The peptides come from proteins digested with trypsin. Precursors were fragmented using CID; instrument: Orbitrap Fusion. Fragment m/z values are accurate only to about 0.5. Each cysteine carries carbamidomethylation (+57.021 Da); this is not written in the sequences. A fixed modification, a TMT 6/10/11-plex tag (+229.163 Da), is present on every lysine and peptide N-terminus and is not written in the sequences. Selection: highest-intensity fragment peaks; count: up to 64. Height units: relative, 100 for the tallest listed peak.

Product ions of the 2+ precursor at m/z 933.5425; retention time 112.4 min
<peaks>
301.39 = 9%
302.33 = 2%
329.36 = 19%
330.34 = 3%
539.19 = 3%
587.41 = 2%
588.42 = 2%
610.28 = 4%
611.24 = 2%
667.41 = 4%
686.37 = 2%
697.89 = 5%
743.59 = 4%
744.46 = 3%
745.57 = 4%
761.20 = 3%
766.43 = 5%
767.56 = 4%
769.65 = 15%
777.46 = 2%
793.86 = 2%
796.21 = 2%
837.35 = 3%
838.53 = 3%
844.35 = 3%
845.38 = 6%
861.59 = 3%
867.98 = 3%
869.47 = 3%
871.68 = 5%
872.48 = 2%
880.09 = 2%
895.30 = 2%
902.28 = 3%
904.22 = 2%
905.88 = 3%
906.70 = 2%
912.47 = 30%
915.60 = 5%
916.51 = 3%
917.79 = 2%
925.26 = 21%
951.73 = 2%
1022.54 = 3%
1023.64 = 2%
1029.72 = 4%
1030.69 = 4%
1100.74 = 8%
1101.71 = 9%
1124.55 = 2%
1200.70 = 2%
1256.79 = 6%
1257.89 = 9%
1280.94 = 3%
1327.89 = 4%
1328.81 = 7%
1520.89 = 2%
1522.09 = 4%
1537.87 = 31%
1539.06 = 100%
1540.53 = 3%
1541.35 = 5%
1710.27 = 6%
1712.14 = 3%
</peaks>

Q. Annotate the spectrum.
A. y5 (587.41); y6 +V (686.37); y7 +G (743.59); y9 +AT (915.60); y10 +N (1029.72); y11 +A (1100.74); y13 +GV (1256.79); y14 +A (1327.89); y16 +PI (1537.87); y16++ (769.65); b1 +V (329.36); b5 (667.41); b6 +V (766.43); b8 +AN (951.73); b9 +A (1022.54); y16-NH3 (1520.89); a1 (301.39); y9 13C (916.51); b9 13C (1023.64)

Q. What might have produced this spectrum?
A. VPIAGVANATGVLNANR
Confidence: secure, 99%

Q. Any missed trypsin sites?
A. Missed sites: 0.

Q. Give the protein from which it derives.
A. Uncharacterized protein (PAPYR_1154, A0ABQ8US92), residues 430 to 446.

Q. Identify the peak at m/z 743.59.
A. The ion observed at m/z 743.59 is y7. It represents the last 7 residues (GVLNANR), charge 1+.

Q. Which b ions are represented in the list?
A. b1, b5, b6, b8 and b9.